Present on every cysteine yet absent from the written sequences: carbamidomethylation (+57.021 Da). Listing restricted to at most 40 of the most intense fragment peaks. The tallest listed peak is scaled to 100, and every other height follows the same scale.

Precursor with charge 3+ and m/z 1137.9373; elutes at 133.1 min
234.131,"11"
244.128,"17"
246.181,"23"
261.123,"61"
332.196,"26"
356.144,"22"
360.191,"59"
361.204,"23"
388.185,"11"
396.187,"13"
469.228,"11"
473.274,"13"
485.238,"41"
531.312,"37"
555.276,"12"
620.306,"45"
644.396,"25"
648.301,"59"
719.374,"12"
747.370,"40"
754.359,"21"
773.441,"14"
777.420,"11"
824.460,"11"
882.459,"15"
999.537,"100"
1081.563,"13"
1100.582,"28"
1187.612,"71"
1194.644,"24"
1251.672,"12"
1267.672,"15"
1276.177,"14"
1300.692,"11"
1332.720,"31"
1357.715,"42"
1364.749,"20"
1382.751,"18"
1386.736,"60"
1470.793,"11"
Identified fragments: nothing assigned
Peptide call: none found
Precursor neutral mass: 3410.790 Da

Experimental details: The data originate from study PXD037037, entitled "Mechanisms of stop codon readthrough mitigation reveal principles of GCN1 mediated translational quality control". Species listed for the study: Caenorhabditis elegans and Homo sapiens. Enzyme used for proteolysis: trypsin. Measured on Q Exactive HF (HCD).